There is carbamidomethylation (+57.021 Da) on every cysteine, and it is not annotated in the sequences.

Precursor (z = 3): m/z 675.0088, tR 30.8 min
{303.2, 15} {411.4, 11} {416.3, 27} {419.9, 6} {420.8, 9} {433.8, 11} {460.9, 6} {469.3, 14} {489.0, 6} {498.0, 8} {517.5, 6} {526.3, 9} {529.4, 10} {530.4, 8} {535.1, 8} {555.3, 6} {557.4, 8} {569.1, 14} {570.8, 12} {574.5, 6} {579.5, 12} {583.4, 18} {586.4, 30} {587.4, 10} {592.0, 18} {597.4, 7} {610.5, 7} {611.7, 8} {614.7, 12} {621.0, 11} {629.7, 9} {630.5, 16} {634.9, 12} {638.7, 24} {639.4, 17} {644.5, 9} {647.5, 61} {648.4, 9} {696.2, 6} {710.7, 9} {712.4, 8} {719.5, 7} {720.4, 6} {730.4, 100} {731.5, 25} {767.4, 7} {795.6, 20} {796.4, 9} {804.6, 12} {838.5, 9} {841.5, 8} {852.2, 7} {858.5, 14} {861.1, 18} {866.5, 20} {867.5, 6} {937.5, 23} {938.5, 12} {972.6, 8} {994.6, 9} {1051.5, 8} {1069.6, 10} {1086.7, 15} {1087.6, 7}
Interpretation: VSSHQQQAAGGNQGSGLIQR
P(correct): 99%
Other possibilities: none
Theoretical neutral mass: 2021.9991 Da; Mass error: +2.7 ppm; Share of listed intensity explained: 65%; Cleavage: one end was not made by the enzyme; Order taken from the database: V1-A8, G14-S15, Q19-R20
Peak assignments:
mz,ion
730.4,y_7
647.5,b_13++
586.4,y_5
416.3,y_3
731.5,y_7 13C
937.5,b_9
866.5,b_8
795.6,b_17-H2O++ or b_7
583.4,b_12++
861.1,b_18++
303.2,y_2
1086.7,y_11
858.5,y_8
469.3,b_9++
938.5,b_9 13C
579.5,y_12++
804.6,b_17++
433.8,b_8++
529.4,y_4
587.4,y_5 13C
838.5,a_8
526.3,b_11++
994.6,b_10
1051.5,b_11
498.0,b_10++
841.5,y_8-NH3
712.4,y_7-H2O
972.6,y_9
1087.6,y_11 13C
719.5,b_15++
767.4,a_7
517.5,b_11-H2O++
574.5,b_12-H2O++
867.5,b_8 13C

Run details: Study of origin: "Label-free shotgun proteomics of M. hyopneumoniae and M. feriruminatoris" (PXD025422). The study covers Mesomycoplasma hyopneumoniae 232 and Mycoplasma feriruminatoris. Experimental condition: strain: 232; material: cells; medium: Hayflick medium without glucose with 0.5% sodium pyruvate; time: 48 h growth. Enzymatic digestion was performed using trypsin. Peptides were fragmented with CID and the spectra were recorded on LTQ Orbitrap Velos. Fragment tolerance: 0.5 m/z.